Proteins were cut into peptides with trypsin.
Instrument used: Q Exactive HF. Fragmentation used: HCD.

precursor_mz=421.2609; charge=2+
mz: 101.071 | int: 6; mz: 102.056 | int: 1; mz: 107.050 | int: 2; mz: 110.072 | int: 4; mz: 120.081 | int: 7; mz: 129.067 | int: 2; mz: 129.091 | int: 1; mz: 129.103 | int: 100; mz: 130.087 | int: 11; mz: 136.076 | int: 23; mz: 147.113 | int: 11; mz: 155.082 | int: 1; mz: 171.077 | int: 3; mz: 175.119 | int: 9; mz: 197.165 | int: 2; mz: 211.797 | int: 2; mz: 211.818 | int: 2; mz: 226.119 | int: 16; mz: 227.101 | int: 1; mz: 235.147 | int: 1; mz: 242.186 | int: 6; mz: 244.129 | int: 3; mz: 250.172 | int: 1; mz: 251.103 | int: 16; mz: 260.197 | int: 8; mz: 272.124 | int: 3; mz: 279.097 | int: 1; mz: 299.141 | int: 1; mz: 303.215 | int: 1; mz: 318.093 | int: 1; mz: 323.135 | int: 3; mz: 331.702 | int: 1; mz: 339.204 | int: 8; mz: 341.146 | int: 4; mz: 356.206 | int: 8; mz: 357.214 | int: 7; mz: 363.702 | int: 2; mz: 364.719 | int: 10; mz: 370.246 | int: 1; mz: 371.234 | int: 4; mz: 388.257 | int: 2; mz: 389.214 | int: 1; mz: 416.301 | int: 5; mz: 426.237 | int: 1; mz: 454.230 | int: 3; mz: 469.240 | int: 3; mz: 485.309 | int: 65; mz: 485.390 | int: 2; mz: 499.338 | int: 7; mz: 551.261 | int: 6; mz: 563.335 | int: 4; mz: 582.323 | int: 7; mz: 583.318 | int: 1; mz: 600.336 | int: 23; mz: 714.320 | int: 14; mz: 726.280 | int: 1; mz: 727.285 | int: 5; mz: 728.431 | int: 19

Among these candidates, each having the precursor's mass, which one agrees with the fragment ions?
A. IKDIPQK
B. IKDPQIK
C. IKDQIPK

Candidate B: IKDPQIK. The counts of b and y ions that match are 7 for A, 10 for B and 7 for C.

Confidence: confident
Labelled peaks:
101.071 imm. Q
129.103 y1-H2O
130.087 y1-NH3
147.113 y1
226.119 PQ internal
242.186 b2
244.129 KD internal
260.197 y2
339.204 b3-H2O
341.146 DPQ internal
356.206 y6-NH3^2
357.214 b3
364.719 y6^2
370.246 y3-H2O
388.257 y3
454.230 DPQI internal
469.240 KDPQ internal
485.309 y4
582.323 b5
600.336 y5
728.431 y6